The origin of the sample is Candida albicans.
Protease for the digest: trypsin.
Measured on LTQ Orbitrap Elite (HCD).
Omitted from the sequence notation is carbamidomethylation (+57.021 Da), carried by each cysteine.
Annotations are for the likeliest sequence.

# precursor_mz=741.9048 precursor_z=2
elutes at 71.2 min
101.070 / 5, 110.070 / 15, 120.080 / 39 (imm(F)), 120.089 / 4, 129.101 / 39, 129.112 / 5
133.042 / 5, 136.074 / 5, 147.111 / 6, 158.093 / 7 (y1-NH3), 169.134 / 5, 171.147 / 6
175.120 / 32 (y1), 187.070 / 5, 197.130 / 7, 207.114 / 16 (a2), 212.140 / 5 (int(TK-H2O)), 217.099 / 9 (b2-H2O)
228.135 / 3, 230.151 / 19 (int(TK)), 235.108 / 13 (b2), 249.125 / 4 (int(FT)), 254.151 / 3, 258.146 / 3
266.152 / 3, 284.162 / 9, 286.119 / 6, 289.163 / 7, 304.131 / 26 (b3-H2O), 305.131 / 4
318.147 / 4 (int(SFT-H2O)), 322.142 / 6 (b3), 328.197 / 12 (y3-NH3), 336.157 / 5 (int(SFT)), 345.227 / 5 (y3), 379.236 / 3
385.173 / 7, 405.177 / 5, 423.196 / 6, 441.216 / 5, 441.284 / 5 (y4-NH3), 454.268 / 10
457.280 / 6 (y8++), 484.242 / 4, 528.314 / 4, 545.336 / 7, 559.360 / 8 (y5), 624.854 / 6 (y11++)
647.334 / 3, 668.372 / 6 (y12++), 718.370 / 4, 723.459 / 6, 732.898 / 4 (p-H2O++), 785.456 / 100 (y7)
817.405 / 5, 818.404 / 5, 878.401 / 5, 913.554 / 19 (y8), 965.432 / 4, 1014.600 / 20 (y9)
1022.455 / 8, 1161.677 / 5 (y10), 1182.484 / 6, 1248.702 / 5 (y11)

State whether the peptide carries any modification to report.
No.

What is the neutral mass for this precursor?
M = (m/z − 1.00728) × 2 = 1481.795 Da.

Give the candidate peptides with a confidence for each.
FSSFTKPETIGLR 0.99

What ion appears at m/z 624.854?
m/z 624.854 is identified as y11++, representing the last 11 residues (SFTKPETIGLR), charge 2+.